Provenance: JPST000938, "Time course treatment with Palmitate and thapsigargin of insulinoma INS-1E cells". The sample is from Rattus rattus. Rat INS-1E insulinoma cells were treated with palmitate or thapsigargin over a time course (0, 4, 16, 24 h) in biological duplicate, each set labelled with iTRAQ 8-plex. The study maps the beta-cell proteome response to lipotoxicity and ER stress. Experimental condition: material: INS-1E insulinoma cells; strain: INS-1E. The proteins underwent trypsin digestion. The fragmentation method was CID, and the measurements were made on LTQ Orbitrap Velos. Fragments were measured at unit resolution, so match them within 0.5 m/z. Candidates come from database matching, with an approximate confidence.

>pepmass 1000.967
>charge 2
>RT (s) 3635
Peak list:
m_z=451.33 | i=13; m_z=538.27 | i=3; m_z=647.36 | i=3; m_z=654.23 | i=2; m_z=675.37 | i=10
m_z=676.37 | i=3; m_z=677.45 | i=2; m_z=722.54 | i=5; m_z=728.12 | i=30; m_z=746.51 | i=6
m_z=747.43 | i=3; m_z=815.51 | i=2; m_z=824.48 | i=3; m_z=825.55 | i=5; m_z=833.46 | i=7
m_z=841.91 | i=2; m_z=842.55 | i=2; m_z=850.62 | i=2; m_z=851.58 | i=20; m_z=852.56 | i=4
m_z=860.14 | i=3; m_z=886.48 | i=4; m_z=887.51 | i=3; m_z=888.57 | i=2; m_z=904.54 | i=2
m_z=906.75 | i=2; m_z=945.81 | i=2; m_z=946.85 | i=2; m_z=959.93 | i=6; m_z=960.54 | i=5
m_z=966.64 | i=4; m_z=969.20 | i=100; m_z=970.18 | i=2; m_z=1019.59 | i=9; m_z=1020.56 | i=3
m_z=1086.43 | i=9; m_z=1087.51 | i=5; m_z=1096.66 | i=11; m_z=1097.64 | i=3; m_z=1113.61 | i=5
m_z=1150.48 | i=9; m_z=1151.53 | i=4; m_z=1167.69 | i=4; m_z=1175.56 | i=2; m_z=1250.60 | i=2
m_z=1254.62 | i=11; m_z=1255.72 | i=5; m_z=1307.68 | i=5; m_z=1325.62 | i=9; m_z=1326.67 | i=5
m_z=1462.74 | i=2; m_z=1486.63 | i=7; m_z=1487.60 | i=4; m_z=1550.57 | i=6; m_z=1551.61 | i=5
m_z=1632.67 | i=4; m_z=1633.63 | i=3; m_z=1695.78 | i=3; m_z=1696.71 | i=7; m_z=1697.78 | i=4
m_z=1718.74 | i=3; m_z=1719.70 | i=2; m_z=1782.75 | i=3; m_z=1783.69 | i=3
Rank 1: (ac)-M(ox)ELDFGHFDERDK(itraq8) - confident
PTMs: acetylation on the N-terminus, oxidation on M1 and an iTRAQ 8-plex tag on K13; Molecular formula: C80[13C]7H129N22[15N]O29S; Share of listed intensity explained: 32%; Source protein: Neuronal migration protein doublecortin (Dcx, Q9ESI7); Residues: 1-13; Precursor neutral mass: 1999.919 Da; Order not shown by the fragments: M1-E2, L3-D4, R11-D12
Peak annotations:
y1+: 451.33
y3+: 722.54
y4+: 851.58
y5+: 966.64
y6+: 1113.61
y7+: 1250.60
y8+: 1307.68
y9++: 728.12
y11++: 841.91
b9+: 1150.48
b12+: 1550.57
y4-H2O+: 833.46
y6-NH3+: 1096.66
y4+ M+1: 852.56
y6-NH3+ M+1: 1097.64
b9+ M+1: 1151.53
b12+ M+1: 1551.61